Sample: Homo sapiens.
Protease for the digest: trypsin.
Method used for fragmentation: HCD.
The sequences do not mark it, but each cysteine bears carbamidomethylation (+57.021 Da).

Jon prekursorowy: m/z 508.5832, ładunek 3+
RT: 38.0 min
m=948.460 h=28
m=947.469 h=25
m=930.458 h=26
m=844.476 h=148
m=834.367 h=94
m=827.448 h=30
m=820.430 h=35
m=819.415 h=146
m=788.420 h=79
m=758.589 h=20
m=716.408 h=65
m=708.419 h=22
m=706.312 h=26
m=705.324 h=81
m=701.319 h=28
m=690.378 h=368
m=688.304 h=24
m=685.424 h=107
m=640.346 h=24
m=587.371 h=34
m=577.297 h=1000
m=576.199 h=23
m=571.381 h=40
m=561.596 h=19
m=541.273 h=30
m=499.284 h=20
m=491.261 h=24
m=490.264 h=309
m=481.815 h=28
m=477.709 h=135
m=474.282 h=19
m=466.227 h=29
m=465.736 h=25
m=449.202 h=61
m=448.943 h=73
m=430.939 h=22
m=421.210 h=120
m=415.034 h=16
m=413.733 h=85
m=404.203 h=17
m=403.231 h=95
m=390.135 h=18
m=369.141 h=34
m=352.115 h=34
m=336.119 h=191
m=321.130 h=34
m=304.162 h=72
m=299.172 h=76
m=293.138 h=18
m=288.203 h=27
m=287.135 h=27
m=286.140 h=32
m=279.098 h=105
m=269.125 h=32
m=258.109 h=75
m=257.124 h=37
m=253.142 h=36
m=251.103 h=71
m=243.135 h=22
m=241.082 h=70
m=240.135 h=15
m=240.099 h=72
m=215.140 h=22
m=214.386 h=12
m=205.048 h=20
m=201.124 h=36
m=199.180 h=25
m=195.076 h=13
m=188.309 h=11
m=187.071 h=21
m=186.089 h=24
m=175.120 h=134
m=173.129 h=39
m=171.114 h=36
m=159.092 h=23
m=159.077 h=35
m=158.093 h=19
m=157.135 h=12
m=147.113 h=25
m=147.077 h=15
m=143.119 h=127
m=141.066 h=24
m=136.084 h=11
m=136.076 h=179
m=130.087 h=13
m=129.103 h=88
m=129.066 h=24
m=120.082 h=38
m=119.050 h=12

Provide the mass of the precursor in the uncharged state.
1522.728 Da, obtained as 3 × (m/z − 1.00728).

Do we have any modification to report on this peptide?
Yes: deamidation on Q7.

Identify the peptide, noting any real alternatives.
{"YDGLQQQ[+0.9840]LSSVER": "strong, 95%"}

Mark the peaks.
mz,ion
136.076,imm(Y)
143.119,internal-GL-28
158.093,y1-17
171.114,internal-GL
173.129,internal-LS-28
175.120,y1
201.124,internal-LS
215.140,internal-Q[+0.9840]L-28
243.135,internal-Q[+0.9840]L
251.103,a2
257.124,internal-QQ
258.109,internal-QQ[+0.9840]
279.098,b2
286.140,internal-DGL
287.135,y2-17
299.172,internal-GLQ
304.162,y2
336.119,b3
403.231,y3
421.210,a4
449.202,b4
465.736,y8-17^2+
490.264,y4
577.297,y5
688.304,b6-17
690.378,y6
705.324,b6
819.415,y7
834.367,b7
930.458,y8-17
947.469,y8

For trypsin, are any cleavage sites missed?
Zero missed sites.

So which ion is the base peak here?
The peak at m/z 577.297 is y5: the last 5 residues (SSVER), charge 1+.

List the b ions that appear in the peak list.
b2, b3, b4, b6 and b7.

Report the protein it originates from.
Testis-expressed protein 9 (TEX9, Q8N6V9), residues 264 to 276.